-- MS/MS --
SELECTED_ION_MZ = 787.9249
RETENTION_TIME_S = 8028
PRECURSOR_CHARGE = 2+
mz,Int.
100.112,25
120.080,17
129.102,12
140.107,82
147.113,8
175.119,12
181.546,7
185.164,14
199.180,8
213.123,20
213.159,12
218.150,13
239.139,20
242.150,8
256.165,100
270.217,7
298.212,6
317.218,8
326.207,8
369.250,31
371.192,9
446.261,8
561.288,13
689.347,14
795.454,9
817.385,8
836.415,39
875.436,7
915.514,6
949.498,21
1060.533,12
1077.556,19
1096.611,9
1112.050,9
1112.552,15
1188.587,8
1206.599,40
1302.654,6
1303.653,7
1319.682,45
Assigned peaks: 147.113 is y1, 218.150 is y2, 317.218 is y3, 446.261 is y4, 561.288 is y5, 689.347 is y6, 836.415 is y7, 949.498 is y8, 1077.556 is y9, 1206.599 is y10, 1319.682 is y11, 256.165 is b2, 369.250 is b3, 129.102 is y1-H2O, 1060.533 is y9-NH3, 1188.587 is y10-H2O, 1302.654 is y11-NH3, 239.139 is b2-NH3, 1112.552 is b9-NH3, 242.150 is internal QL, 270.217 is internal K(+56.03)L-CO, 298.212 is internal K(+56.03)L, 371.192 is internal LEQ, 120.080 is imm F, 1303.653 is y11-NH3 13C
Proposed peptide: AK(+56.03)LEQLFQDEVAK (0.90)
Mods: propionylation on K2 | Theoretical neutral mass: 1573.8352 Da | Explained intensity: 68% | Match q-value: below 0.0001 | Source protein: Plectin (PLEC, Q15149) | Protein's organism: Homo sapiens | Precursor neutral mass: 1573.835 Da | Residues whose order the peaks leave open: A1-K2

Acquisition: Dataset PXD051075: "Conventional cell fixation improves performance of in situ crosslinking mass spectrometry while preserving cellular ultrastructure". Species in the dataset: Escherichia coli and Homo sapiens. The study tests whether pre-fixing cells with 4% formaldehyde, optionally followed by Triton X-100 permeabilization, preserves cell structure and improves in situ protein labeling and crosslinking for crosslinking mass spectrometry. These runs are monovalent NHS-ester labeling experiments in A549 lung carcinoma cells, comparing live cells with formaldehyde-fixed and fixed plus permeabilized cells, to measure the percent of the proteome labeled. Sample conditions: strain: A549; material: cells; treatment: 4% formaldehyde fixation; dose: 1 mM labeling reagent; time: 30 min labeling; medium: Ham's F-12K with 10% FBS. Digestion protease: trypsin. Tandem mass spectra were obtained on Orbitrap Eclipse by means of HCD fragmentation.